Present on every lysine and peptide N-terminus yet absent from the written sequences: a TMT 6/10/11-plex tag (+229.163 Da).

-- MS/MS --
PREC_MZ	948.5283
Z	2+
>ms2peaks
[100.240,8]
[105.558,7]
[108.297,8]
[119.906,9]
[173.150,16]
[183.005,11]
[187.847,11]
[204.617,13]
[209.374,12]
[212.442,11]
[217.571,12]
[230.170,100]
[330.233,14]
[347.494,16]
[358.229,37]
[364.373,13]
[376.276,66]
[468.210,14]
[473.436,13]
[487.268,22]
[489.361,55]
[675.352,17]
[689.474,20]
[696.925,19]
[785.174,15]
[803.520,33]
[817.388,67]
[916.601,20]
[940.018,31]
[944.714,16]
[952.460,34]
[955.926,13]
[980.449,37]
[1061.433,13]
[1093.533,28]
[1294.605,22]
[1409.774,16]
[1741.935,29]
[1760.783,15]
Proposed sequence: QESENYLNSILK
Assignment confidence: 99%
Modified residues: only the fixed ones; Elemental formula: C78[13C]8H140N18[15N]2O27; Calculated monoisotopic mass: 1895.0406 Da; Share of listed intensity explained: 66%; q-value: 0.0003; Protein's organism: Canis lupus
Identified fragments:
intact tag	230.170
a1+	330.233
b1+	358.229
y1+	376.276
b2+	487.268
y2+	489.361
y4+	689.474
y5+	803.520
b5+	817.388
y6+	916.601
p-NH3++	940.018
a6+	952.460
b6+	980.449
b7+	1093.533
b9+	1294.605
y10+	1409.774

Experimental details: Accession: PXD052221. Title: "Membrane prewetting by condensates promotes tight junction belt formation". The sample was obtained from Canis lupus familiaris. Sample details: strain: MDCK-II. The protease here was trypsin. Instrument used: Orbitrap Fusion Lumos.